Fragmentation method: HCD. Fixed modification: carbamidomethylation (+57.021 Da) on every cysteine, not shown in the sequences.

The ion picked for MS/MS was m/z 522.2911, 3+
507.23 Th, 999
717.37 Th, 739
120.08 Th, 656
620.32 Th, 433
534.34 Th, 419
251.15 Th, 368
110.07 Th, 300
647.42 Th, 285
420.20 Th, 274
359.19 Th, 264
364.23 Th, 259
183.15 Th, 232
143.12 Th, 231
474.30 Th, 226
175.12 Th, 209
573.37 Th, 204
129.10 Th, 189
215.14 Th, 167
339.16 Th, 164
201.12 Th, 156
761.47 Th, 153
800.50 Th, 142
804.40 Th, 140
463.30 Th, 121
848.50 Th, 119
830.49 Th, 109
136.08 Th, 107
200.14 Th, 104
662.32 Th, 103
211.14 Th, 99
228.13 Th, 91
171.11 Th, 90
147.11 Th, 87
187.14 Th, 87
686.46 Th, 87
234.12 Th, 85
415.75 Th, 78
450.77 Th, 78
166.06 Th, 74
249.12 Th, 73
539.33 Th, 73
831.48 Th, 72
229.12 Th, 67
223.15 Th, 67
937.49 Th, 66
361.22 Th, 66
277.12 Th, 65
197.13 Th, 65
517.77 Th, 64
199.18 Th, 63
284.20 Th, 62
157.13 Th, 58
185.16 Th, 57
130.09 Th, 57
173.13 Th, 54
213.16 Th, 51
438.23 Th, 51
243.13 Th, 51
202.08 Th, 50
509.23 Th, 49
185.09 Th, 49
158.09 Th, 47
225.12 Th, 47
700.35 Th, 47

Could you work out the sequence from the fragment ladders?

The 3+ precursor at m/z 522.2911 corresponds to a neutral mass of 1563.851 Da.

y ions: C-terminus first, starting mass water plus a proton (19.018):
y1 175.12: +156.10 = R
y? 420.20: +245.08 = a gap that could be M + N
y? 507.23: +87.03 = S
y? 620.32: +113.09 = L/I
y? 717.37: +97.05 = P
y? 804.40: +87.03 = S
What is left from the last y ion to MH+: 760.46 = an unresolved gap

Stepping through the b ions from the N-terminus, beginning from a proton (1.007):
b2 251.15: +250.14 = a gap that could be H + L/I
b3 364.23: +113.08 = L/I
b4 463.30: +99.07 = V
b5 534.34: +71.04 = A
b6 647.42: +113.08 = L/I
b7 761.47: +114.05 = N
b8 848.50: +87.03 = S

Reading, N- to C-terminus: [250.14 Da]LVALNSPLS[245.08 Da]R (unresolved stretches are given as masses). Mass does not tell L from I, so L stands for either.

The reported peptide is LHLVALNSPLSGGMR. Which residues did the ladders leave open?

The gap of 250.14 is LH, calculated 250.143.
The gap of 245.08 is GGM, calculated 245.083.
Whole peptide: calculated 1563.856 Da, measured 1563.851.

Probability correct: 99%
Peaks accounted for: imm(H) 110.07 | int. VA-CO 143.12 | y1-NH3 158.09 | int. VA 171.11 | int. LS-CO 173.13 | y1 175.12 | int. PL-CO 183.15 | int. SP 185.09 | int. LV-CO 185.16 | int. LN-CO 200.14 | int. LS 201.12 | int. NS 202.08 | int. PL 211.14 | int. LV 213.16 | a2 223.15 | int. LN 228.13 | b2 251.15 | int. LVA 284.20 | y7++ 359.19 | b3 364.23 | b8-H2O++ 415.75 | y4 420.20 | b4 463.30 | y5 507.23 | b5 534.34 | y6 620.32 | b6 647.42 | y7-NH3 700.35 | y7 717.37 | b7 761.47 | y8 804.40 | b8-H2O 830.49 | b8 848.50